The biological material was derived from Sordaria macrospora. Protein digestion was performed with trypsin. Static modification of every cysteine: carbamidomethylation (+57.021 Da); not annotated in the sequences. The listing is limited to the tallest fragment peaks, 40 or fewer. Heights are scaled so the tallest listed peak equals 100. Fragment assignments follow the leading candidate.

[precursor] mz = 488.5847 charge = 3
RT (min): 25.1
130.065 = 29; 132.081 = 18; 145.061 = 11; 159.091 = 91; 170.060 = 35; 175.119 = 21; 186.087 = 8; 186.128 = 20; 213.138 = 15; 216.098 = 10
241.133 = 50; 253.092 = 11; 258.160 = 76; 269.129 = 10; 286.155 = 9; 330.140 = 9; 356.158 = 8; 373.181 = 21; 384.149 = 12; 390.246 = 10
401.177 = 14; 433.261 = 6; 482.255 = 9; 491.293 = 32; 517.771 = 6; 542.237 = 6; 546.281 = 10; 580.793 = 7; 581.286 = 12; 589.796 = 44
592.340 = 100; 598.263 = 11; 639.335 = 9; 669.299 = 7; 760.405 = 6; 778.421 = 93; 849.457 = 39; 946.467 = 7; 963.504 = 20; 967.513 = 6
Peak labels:
- internal SG, 145.061
- imm(W), 159.091
- y1, 175.119
- internal AN, 186.087
- internal SGA, 216.098
- a2, 258.160
- b2, 286.155
- internal SGAN, 330.140
- b3, 373.181
- y3, 390.246
- y8++, 482.255
- y4, 491.293
- y9++, 517.771
- y10++, 546.281
- y11-H2O++, 580.793
- y11-NH3++, 581.286
- y11++, 589.796
- y5, 592.340
- b6-NH3, 598.263
- y12++, 639.335
- b7-NH3, 669.299
- y6-H2O, 760.405
- y6, 778.421
- y7, 849.457
- y8-NH3, 946.467
- y8, 963.504
Assignment: WVSGANAWTTSKR - 0.99
PTMs: none
Formula: C65H98N20O19
Theoretical neutral mass: 1462.7317 Da
Error: +0.4 ppm
Intensity explained: 74%
Cleavages seen: 11 of 12
Species: Sordaria macrospora
Observed mass: 1462.732 Da
Order taken from the database: S11-K12